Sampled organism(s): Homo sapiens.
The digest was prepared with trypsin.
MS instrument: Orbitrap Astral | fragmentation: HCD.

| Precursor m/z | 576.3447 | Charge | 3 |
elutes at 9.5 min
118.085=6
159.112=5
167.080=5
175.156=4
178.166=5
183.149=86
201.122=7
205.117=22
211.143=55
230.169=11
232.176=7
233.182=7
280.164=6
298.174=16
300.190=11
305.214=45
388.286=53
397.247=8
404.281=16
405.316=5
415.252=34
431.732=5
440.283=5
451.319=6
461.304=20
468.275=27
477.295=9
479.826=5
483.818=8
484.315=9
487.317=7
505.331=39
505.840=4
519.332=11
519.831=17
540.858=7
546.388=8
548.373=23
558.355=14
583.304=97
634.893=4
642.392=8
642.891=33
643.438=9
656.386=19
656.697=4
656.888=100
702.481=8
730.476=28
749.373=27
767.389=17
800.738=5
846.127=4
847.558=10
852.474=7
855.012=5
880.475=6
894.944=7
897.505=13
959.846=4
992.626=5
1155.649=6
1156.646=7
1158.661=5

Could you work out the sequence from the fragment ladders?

The precursor's neutral mass is 1726.012 Da, given m/z 576.3447 and charge 3+.

y series, reading in from the C-terminus, initial value water plus a proton (19.018):
y1 118.085: +99.067 = V
y2 205.117: +87.032 = S
y4 415.252: +210.135 = a gap, perhaps L/I + P
y5 847.558: +432.306 = K(+304.21)
Last y ion to whole peptide (MH+): 879.46 = residues left unassigned

b ladder (N-terminus first), start = proton (1.007):
b1 468.275: +467.268 = Y with the terminal +304.21
b2 583.304: +115.029 = D
b4 767.389: +184.085 = a gap, perhaps P + S
b5 880.475: +113.086 = L/I

That gives (tmtpro)-YD<gap 184.085>LK(tmtpro)<gap 210.135>SV; these steps do not settle the rest. Leu and Ile weigh the same, so both are written L.

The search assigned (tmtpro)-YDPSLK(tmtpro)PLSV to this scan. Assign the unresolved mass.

PS weighs 184.085, for the gap of 184.085.
PL weighs 210.137, for the gap of 210.135.
Total: 1726.016 Da calculated, 1726.012 Da from the precursor.

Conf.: 99%
Peak identities:
118.09	y(1)
205.12	y(2)
280.16	int(PSL-H2O)
298.17	int(PSL)
300.19	y(3)-H2O
305.21	whole tag
397.25	y(4)-H2O
415.25	y(4)
440.28	a(1)
468.28	b(1)
583.30	b(2)
656.89	b(6)++
730.48	int(PSLK(tmtpro))
749.37	b(4)-H2O
767.39	b(4)
847.56	y(5)
852.47	a(5)
880.48	b(5)